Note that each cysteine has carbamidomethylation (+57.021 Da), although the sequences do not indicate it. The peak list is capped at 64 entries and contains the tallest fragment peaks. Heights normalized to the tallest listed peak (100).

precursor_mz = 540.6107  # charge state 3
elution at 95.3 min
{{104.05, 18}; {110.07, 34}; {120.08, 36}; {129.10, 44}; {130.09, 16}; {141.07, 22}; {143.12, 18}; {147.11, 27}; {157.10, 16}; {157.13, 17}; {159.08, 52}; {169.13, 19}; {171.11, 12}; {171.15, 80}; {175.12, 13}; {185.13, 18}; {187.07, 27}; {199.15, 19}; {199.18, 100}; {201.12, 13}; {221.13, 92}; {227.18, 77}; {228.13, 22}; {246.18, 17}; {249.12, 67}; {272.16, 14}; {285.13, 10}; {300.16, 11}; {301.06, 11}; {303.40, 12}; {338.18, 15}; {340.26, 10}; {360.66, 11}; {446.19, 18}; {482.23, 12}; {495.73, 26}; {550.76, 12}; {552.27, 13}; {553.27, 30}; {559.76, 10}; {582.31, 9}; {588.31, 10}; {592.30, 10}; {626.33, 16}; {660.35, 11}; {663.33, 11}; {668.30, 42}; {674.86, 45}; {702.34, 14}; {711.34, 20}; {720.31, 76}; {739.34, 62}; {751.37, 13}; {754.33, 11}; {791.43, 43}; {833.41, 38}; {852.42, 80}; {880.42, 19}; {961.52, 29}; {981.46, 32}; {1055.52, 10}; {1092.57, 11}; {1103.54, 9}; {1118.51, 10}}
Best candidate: VVGVFHTEYGELNR
Chance of being right: 0.99
Not ruled out: none
Precursor mass error: -0.1 ppm
Bond coverage: 7 of 13
Protein: Protein NipSnap homolog 3B (NIPSNAP3B, Q9BS92)
Location: 180-193
Species: Homo sapiens
Labelled peaks:
{{104.05, 18} "n/a"; {110.07, 34} "immonium H"; {120.08, 36} "immonium F"; {129.10, 44} "n/a"; {130.09, 16} "n/a"; {141.07, 22} "n/a"; {143.12, 18} "n/a"; {147.11, 27} "n/a"; {157.10, 16} "n/a"; {157.13, 17} "n/a"; {159.08, 52} "n/a"; {169.13, 19} "n/a"; {171.11, 12} "n/a"; {171.15, 80} "a2"; {175.12, 13} "y1"; {185.13, 18} "n/a"; {187.07, 27} "n/a"; {199.15, 19} "b2"; {199.18, 100} "n/a"; {201.12, 13} "n/a"; {221.13, 92} "n/a"; {227.18, 77} "n/a"; {228.13, 22} "n/a"; {246.18, 17} "n/a"; {249.12, 67} "n/a"; {272.16, 14} "n/a"; {285.13, 10} "n/a"; {300.16, 11} "n/a"; {301.06, 11} "n/a"; {303.40, 12} "n/a"; {338.18, 15} "n/a"; {340.26, 10} "n/a"; {360.66, 11} "n/a"; {446.19, 18} "n/a"; {482.23, 12} "y8-18^2+"; {495.73, 26} "n/a"; {550.76, 12} "y9-18^2+"; {552.27, 13} "n/a"; {553.27, 30} "n/a"; {559.76, 10} "y9^2+"; {582.31, 9} "n/a"; {588.31, 10} "y5"; {592.30, 10} "n/a"; {626.33, 16} "n/a"; {660.35, 11} "n/a"; {663.33, 11} "n/a"; {668.30, 42} "n/a"; {674.86, 45} "n/a"; {702.34, 14} "y12-18^2+"; {711.34, 20} "y12^2+"; {720.31, 76} "n/a"; {739.34, 62} "n/a"; {751.37, 13} "y6"; {754.33, 11} "n/a"; {791.43, 43} "n/a"; {833.41, 38} "n/a"; {852.42, 80} "n/a"; {880.42, 19} "y7"; {961.52, 29} "n/a"; {981.46, 32} "y8"; {1055.52, 10} "n/a"; {1092.57, 11} "n/a"; {1103.54, 9} "n/a"; {1118.51, 10} "y9"}
Apparently also in the isolation window: LLLADAYSGR/2 at m/z 539.80, with 227.18 = b2 | 340.26 = b3 | 553.27 = y5 | 668.30 = y6 | 739.34 = y7 | 852.42 = y8

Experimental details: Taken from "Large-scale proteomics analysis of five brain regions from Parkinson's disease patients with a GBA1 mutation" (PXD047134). Organism: Homo sapiens. Recorded for this sample: material: brain tissue; clinical group: idiopathic Parkinson's disease. Digested with trypsin. These are HCD spectra acquired on Q Exactive HF.